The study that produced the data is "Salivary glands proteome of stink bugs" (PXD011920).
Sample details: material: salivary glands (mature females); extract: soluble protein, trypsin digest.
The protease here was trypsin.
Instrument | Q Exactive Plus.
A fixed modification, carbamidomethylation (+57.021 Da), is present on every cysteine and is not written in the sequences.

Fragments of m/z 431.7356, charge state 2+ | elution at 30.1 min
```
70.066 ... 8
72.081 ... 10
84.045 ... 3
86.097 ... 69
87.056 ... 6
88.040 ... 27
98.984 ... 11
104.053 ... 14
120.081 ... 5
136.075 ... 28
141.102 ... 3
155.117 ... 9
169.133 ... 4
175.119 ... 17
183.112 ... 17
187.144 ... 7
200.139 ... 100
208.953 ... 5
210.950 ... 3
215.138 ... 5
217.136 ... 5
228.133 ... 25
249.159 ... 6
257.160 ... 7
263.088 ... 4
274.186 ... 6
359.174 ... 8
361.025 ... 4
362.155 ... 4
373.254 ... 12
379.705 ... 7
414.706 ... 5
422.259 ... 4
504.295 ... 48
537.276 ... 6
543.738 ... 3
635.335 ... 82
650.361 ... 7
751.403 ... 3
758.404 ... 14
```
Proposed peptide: NLMMVVR 0.98
PTMs: none | Chemical formula: C36H67N11O9S2 | Theoretical neutral mass: 861.4565 Da | Error: +0.2 ppm
Fragment annotation: a2 = 200.139, y5 = 635.335, immonium L/I = 86.097, y4 = 504.295, b2 = 228.133, y1 = 175.119, immonium M = 104.053, y3 = 373.254, immonium V = 72.081, b3 = 359.174, y2-NH3 = 257.160, a1 = 87.056, y2 = 274.186, int MM = 263.088, int MMV = 362.155